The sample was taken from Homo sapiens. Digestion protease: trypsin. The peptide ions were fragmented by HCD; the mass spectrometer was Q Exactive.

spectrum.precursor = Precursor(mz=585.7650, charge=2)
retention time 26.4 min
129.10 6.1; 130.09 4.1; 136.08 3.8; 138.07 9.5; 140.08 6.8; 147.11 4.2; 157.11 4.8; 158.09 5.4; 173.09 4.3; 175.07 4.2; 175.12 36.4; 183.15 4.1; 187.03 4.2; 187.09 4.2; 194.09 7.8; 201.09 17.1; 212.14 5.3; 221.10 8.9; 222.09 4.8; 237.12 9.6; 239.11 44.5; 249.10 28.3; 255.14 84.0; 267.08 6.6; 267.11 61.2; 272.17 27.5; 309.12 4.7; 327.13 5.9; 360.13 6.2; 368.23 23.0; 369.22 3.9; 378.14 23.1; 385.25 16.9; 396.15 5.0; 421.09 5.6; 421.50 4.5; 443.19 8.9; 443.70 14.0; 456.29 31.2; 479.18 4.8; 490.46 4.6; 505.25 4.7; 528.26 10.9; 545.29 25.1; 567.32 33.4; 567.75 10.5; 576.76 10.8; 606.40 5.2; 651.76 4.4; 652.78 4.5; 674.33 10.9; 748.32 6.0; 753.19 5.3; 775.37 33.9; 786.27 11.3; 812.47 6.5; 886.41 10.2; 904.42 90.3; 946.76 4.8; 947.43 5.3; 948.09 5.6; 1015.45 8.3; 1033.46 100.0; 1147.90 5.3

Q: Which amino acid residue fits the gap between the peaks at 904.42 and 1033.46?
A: Observed 129.04, residue mass 129.04, matched to glutamate (E).

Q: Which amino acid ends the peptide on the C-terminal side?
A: R = arginine.

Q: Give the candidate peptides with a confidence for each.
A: HEETEC[+57.0215]PLR - very high, 99%

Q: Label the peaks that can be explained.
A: 175.12 is y1, 385.25 is y3, 545.29 is y4, 674.33 is y5, 775.37 is y6, 904.42 is y7, 1033.46 is y8, 267.11 is b2, 396.15 is b3, 786.27 is b6, 157.11 is y1-H2O, 158.09 is y1-NH3, 368.23 is y3-NH3, 528.26 is y4-NH3, 886.41 is y7-H2O, 1015.45 is y8-H2O, 249.10 is b2-H2O, 378.14 is b3-H2O, 479.18 is b4-H2O, 239.11 is a2, 576.76 is prec-H2O^2

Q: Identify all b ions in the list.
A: b2, b3 and b6.